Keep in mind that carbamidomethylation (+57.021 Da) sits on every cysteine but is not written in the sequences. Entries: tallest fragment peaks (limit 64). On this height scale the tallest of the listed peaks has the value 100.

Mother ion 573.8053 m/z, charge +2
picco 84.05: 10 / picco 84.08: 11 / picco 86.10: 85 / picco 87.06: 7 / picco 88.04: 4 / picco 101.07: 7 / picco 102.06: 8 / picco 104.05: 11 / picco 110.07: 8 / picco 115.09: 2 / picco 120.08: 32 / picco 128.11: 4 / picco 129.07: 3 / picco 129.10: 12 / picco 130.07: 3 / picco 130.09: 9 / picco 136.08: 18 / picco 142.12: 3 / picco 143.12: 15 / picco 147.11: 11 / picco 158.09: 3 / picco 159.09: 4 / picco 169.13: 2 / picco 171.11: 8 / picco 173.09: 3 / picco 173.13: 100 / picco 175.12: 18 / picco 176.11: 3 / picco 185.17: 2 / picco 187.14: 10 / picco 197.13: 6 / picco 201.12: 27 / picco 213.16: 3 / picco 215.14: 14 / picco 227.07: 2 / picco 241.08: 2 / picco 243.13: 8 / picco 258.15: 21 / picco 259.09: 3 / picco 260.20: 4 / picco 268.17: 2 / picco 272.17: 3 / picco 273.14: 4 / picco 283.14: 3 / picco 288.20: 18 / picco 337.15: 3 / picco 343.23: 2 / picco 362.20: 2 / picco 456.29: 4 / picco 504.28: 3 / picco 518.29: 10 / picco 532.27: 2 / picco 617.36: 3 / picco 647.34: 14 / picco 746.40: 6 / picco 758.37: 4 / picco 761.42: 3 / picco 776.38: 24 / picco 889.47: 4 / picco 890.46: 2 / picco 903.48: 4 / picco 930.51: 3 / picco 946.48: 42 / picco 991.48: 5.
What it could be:
- SLGLEETELR [confident]
Matched intensity: 65%
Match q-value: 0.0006
Precursor neutral mass: 1145.596 Da
Cleavage: one end was not made by the enzyme
Order not shown by the fragments: S1-L2, T7-E8
Peak labels: y1 +R (175.12), y2 +L (288.20), y4 +TE (518.29), y5 +E (647.34), y6 +E (776.38), y7 +L (889.47), y8 +G (946.48), b2 +SL (201.12), b3 +G (258.15), y1-NH3 (158.09), y6-H2O (758.37), a2 (173.13), int(LG-CO) (143.12), int(LG) (171.11), int(LE-CO) (215.14), int(EE-H2O) (241.08), int(LE) (243.13), int(EE) (259.09), E-H2O immonium (84.05), L/I immonium (86.10), E immonium (102.06)

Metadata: Enzymatic digestion was performed using trypsin. Fragmentation was done with HCD.